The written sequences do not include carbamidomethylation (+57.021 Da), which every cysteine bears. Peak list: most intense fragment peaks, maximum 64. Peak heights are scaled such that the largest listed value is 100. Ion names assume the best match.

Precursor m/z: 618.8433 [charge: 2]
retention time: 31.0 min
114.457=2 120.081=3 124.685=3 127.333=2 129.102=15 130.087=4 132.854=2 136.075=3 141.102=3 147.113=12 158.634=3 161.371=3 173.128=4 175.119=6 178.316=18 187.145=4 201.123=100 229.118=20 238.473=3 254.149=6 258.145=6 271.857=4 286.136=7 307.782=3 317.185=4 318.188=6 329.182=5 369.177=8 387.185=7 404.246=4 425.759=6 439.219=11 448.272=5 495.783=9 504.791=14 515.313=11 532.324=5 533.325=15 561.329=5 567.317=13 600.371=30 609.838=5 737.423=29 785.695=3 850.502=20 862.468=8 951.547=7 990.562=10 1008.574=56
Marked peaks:
m/z 147.113: y1
m/z 439.219: y3
m/z 567.317: y4
m/z 737.423: y6
m/z 850.502: y7
m/z 425.759: y7^2
m/z 951.547: y8
m/z 1008.574: y9
m/z 504.791: y9^2
m/z 561.329: y10^2
m/z 229.118: b2
m/z 286.136: b3
m/z 387.185: b4
m/z 129.102: y1-18
m/z 130.087: y1-17
m/z 990.562: y9-18
m/z 495.783: y9-18^2
m/z 369.177: b4-18
m/z 201.123: a2
m/z 258.145: a3
m/z 609.838: prec-18^2
m/z 329.182: int(GTLG)
m/z 136.075: imm. Y
Candidate: DIGTLGIKYEK [confident]
PTMs: none | Molecular formula: C56H93N13O18 | Mass error: -3.3 ppm | Bonds covered: 8 of 10

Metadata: The biological source of the sample is Arabidopsis thaliana. Protease for the digest: trypsin. The fragmentation method was HCD, and the measurements were made on Orbitrap Fusion Lumos.